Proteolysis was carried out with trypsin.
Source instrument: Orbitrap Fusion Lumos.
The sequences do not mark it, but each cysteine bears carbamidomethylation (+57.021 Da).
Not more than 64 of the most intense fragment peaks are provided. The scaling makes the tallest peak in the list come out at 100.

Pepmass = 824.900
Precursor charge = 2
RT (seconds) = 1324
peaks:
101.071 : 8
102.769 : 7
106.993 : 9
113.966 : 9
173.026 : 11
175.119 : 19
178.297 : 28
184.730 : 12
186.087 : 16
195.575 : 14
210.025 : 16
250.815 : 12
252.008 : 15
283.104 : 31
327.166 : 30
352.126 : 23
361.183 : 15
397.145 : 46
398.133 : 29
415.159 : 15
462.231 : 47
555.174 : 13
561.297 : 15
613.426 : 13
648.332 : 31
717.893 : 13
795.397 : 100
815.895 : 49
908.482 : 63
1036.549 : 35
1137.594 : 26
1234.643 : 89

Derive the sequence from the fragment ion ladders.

The neutral mass is 1647.785 Da for the 2+ precursor at m/z 824.900.

Series: y; read from: C-terminus; start: water plus a proton (19.018):
y1 175.119: +156.101 = R
y? 361.183: +186.064 = a gap (could be W, or A + D, or E + G, in either order)
y? 462.231: +101.048 = T
y? 561.297: +99.066 = V
y? 648.332: +87.035 = S
y? 795.397: +147.065 = F
y? 908.482: +113.085 = L/I
y? 1036.549: +128.067 = Q
y? 1137.594: +101.045 = T
y? 1234.643: +97.049 = P
Difference between MH+ and the last y ion: 414.15 = an unread stretch

b ions: N-terminus first, starting mass one proton (1.007):
b2 186.087: +185.080 = a gap (could be A + N, or G + Q, in either order)
b4 415.159: +229.072 = a gap (could be D + N, in either order)

Reading, N- to C-terminus: {185.080}{229.072}PTQLFSVT{186.064}R (unresolved stretches are given as masses). Any L could be I.

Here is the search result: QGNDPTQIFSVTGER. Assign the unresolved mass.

185.080 Da is QG, whose residues add up to 185.080.
229.072 Da is ND, whose residues add up to 229.070.
186.064 Da is GE, whose residues add up to 186.064.
The whole peptide comes to 1647.785 Da, against 1647.785 measured.

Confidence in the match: near certain, 99%
Matched peaks:
101.071 → a1
175.119 → y1
186.087 → b2
283.104 → b3-17
327.166 → internal PTQ
361.183 → y3
397.145 → b4-18
398.133 → b4-17
415.159 → b4
462.231 → y4
561.297 → y5
648.332 → y6
795.397 → y7
815.895 → parent-18^2
908.482 → y8
1036.549 → y9
1137.594 → y10
1234.643 → y11